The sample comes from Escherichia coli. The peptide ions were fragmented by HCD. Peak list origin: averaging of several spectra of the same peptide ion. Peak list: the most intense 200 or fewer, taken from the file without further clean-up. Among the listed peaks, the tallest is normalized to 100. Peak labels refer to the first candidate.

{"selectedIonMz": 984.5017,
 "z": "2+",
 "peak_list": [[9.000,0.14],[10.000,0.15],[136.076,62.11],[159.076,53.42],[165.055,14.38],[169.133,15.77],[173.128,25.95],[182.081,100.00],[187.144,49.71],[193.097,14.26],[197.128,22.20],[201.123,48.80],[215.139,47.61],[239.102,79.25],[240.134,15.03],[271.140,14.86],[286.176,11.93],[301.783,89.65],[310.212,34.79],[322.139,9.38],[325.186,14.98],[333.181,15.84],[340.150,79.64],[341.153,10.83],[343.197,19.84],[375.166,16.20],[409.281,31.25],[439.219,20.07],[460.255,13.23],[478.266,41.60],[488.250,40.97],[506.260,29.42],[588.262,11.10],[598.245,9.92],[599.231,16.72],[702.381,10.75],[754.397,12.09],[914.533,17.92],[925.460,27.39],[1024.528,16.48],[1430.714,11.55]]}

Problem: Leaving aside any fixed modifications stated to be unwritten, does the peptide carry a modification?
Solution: No reportable modification.

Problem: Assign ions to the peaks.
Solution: 136.076 -> Y immonium, 159.076 -> internal TG, 173.128 -> internal VT-CO, 182.081 -> y1, 187.144 -> a2, 197.128 -> b2-H2O, 201.123 -> internal VT, 215.139 -> b2, 239.102 -> y2, 271.140 -> internal NGV, 286.176 -> b3, 310.212 -> internal PVL, 322.139 -> y3-H2O, 325.186 -> b4-H2O, 340.150 -> y3, 341.153 -> y3 iso1, 343.197 -> b4, 409.281 -> internal PVLV, 439.219 -> y4, 478.266 -> a5, 488.250 -> b5-H2O, 506.260 -> b5, 702.381 -> b7, 914.533 -> b9, 1430.714 -> b14

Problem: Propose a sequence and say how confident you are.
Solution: TLAGYPVLVSEENGVVTGY 99%

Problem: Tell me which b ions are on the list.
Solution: b2, b3, b4, b5, b7, b9 and b14.